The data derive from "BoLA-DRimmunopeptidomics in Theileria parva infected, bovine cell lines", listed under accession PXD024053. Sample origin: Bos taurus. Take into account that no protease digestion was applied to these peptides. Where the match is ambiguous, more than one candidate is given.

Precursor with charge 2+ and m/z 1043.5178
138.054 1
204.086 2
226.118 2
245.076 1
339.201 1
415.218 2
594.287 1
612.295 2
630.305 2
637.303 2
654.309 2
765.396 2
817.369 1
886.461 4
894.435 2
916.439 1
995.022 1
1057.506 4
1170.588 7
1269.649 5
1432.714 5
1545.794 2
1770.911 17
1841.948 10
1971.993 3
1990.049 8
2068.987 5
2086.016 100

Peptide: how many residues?
Residues: 17.

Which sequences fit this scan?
{"DEAPQLYVLYEKGRNQY": "99%"}

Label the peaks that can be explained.
637.30 y5+
765.40 y6+
894.44 y7+
1057.51 y8+
1170.59 y9+
1269.65 y10+
1432.71 y11+
1545.79 y12+
1770.91 y14+
1841.95 y15+
245.08 b2+
654.31 b6+
817.37 b7+
916.44 b8+
2086.02 precursor+
339.20 internal-PQL

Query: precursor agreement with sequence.
Taking 1043.5156 as the calculated m/z, the error equals +2.1 ppm.

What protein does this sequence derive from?
Sialidase-1 (NEU1, A6BMK7), residues 384 to 400.